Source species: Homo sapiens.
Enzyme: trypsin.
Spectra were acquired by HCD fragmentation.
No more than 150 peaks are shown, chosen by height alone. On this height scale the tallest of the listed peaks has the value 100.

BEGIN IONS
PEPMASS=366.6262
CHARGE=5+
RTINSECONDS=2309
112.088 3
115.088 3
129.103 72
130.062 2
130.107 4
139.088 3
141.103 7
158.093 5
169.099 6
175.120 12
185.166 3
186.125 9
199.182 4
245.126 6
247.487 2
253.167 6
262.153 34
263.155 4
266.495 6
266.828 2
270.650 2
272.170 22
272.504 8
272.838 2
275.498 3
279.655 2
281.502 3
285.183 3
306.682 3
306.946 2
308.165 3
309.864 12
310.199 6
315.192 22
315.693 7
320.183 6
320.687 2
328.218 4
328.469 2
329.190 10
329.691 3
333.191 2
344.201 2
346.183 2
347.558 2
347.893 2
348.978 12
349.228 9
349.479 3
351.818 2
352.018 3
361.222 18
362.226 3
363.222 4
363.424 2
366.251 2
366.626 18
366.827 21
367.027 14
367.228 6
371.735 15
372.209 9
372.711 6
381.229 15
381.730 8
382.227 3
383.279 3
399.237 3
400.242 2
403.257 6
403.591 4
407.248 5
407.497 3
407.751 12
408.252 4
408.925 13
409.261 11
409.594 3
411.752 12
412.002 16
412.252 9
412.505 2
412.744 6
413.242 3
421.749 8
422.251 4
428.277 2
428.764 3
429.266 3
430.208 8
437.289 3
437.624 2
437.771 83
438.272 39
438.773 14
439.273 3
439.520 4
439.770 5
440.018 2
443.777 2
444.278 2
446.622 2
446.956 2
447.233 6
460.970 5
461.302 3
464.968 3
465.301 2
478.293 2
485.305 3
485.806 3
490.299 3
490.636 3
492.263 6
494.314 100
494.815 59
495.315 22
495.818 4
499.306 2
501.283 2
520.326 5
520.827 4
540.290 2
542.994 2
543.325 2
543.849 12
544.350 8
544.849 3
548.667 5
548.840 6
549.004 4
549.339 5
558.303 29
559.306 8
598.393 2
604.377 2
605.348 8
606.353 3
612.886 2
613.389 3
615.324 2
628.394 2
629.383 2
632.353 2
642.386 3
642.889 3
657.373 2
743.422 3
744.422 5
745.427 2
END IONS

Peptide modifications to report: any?
Modifications to report: none.

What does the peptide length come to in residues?
16 amino acid residues.

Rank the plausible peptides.
GKGTRDKVLIRIMVSR - 0.99

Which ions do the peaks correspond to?
112.088: imm(R-NH3), 158.093: y1-NH3, 169.099: b2-NH3, 175.120: y1, 186.125: b2, 245.126: y2-NH3, 262.153: y2, 263.155: y2 M+1, 281.502: b8(3+), 308.165: b6(2+), 344.201: internal-IMV, 361.222: y3, 362.226: y3 M+1, 363.222: prec-NH3(5+), 363.424: prec-NH3(5+) M+1, 366.626: prec(5+), 366.827: prec(5+) M+1, 367.027: prec(5+) M+2, 367.228: prec(5+) M+3, 381.229: y6(2+), 381.730: y6(2+) M+1, 383.279: internal-LIR, 408.925: b11(3+), 409.261: b11(3+) M+1, 409.594: b11(3+) M+2, 412.744: b8-H2O(2+), 413.242: b8-H2O(2+) M+1, 421.749: b8(2+), 422.251: b8(2+) M+1, 428.764: y7-H2O(2+), 429.266: y7-H2O(2+) M+1, 430.208: internal-GTRD, 437.771: y7(2+), 438.272: y7(2+) M+1, 438.773: y7(2+) M+2, 439.273: y7(2+) M+3, 446.622: b12(3+), 446.956: b12(3+) M+1, 478.293: b9(2+), 485.305: y8-H2O(2+), 485.806: y8-H2O(2+) M+1, 490.299: b13(3+), 490.636: b13(3+) M+1, 492.263: y4, 494.314: y8(2+), 494.815: y8(2+) M+1, 495.315: y8(2+) M+2, 495.818: y8(2+) M+3, 501.283: internal-TRDK, 543.849: y9(2+), 544.350: y9(2+) M+1, 544.849: y9(2+) M+2, 548.667: y14(3+), 549.004: y14(3+) M+1, 549.339: y14(3+) M+2, 604.377: b11-NH3(2+), 605.348: y5, 606.353: y5 M+1, 612.886: b11(2+), 613.389: b11(2+) M+1, 615.324: b6, 743.422: b7, 744.422: y6-NH3, 745.427: y6-NH3 M+1

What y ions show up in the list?
y1, y2, y3, y4, y5, y6, y7, y8, y9 and y14.